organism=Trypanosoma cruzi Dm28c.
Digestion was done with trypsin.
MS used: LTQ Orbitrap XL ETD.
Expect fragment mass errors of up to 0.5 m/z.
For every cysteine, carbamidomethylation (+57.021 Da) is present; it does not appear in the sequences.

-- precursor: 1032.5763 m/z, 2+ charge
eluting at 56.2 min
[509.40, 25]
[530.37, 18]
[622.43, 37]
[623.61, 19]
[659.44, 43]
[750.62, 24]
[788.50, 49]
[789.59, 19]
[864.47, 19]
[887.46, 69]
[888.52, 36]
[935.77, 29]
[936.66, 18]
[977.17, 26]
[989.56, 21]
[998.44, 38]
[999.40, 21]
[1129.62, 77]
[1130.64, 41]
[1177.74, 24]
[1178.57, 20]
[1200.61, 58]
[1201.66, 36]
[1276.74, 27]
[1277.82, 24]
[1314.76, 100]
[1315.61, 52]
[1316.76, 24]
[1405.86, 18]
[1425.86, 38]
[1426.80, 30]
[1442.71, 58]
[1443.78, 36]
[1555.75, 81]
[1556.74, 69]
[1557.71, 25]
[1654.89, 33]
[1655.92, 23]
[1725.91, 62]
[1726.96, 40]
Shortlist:
- KPIAVLQNALEVEEQVQR | almost certain
PTMs: none
Formula: C90H154N26O29
Theoretical neutral mass: 2063.1375 Da
Matched intensity: 85%
Bonds covered: 11 of 17
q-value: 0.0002
Residues whose order the peaks leave open: K1-I3, L10-E11, Q15-R18
Peak assignments:
ion	m/z
b5	509.40
y4	530.37
b6	622.43
b6 M+1	623.61
y5	659.44
b7	750.62
y6	788.50
y6 M+1	789.59
b8	864.47
y7	887.46
y7 M+1	888.52
b9	935.77
b9 M+1	936.66
y9	1129.62
y9 M+1	1130.64
b11	1177.74
b11 M+1	1178.57
y10	1200.61
y10 M+1	1201.66
b12	1276.74
b12 M+1	1277.82
y11	1314.76
y11 M+1	1315.61
b13	1405.86
y12	1442.71
y12 M+1	1443.78
y13	1555.75
y13 M+1	1556.74
y14	1654.89
y14 M+1	1655.92
y15	1725.91
y15 M+1	1726.96